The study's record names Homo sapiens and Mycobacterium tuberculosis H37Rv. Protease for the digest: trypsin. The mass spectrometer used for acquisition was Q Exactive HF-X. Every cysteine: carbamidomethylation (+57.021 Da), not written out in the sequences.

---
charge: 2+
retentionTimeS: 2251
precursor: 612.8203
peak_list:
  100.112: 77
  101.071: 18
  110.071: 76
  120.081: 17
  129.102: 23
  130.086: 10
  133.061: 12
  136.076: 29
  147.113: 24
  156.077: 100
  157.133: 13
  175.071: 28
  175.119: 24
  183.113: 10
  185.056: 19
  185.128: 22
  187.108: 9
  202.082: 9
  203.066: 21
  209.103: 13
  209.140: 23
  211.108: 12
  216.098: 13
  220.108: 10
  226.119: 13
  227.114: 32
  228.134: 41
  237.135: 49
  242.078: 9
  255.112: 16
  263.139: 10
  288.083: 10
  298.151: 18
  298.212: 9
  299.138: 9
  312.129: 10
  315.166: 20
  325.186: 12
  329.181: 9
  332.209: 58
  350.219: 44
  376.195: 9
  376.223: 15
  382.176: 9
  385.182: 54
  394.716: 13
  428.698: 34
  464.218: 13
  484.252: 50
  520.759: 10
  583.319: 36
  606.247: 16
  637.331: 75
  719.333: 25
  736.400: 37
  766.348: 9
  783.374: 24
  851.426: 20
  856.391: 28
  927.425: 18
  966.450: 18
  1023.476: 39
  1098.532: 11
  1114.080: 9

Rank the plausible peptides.
#1 LALAHLDDNSR 0.99

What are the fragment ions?
y1 at 175.12; y3 at 376.20; y5 at 606.25; y6 at 719.33; y7 at 856.39; y7²⁺ at 428.70; y8 at 927.43; y8²⁺ at 464.22; y9²⁺ at 520.76; b2 at 185.13; b3 at 298.21; y9-NH3 at 1023.48; a2 at 157.13; imm. H at 110.07

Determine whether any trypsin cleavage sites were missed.
It has none.

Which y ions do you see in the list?
y1, y3, y5, y6, y7, y8 and y9.

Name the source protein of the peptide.
Zinc chaperone Rv0106 (Rv0106, P9WPI5, Mycobacterium tuberculosis), residues 201 to 211.

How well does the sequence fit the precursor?
Expected m/z 612.8202; deviation +0.2 ppm.